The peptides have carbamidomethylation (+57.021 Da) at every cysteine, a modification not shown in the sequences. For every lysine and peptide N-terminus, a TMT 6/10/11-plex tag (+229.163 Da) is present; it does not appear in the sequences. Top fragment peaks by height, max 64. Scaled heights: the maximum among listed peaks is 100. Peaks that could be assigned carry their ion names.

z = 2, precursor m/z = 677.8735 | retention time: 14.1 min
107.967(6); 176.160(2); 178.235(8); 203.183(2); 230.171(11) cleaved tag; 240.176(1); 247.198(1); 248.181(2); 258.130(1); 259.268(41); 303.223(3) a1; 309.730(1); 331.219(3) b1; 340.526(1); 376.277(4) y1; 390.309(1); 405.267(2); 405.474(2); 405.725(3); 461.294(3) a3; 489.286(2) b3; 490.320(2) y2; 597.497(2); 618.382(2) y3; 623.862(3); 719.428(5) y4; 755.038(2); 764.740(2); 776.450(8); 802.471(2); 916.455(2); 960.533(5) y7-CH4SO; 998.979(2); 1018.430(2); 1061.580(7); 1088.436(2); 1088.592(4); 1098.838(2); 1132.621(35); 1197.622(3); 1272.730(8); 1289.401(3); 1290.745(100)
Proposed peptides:
  TGTM[+15.9949]TQNK (very likely)
Mods: oxidation on M4 | Elemental formula: C50[13C]8H101N13[15N]2O19S | Calculated mass: 1353.7328 Da | Precursor error: -0.3 ppm | Backbone bonds with an ion: 6 of 7 | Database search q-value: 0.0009 | Protein: Calcium-transporting ATPase (yloB, O34431) | Species: Bacillus subtilis

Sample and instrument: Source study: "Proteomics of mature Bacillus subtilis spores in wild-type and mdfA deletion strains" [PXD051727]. The sample was taken from Bacillus subtilis PY79. Sample conditions: strain: PY79; material: mature spores; extract: high pH reversed-phase peptide fraction; fraction: 4. Enzyme: trypsin. The experiment used Orbitrap Fusion as its mass spectrometer.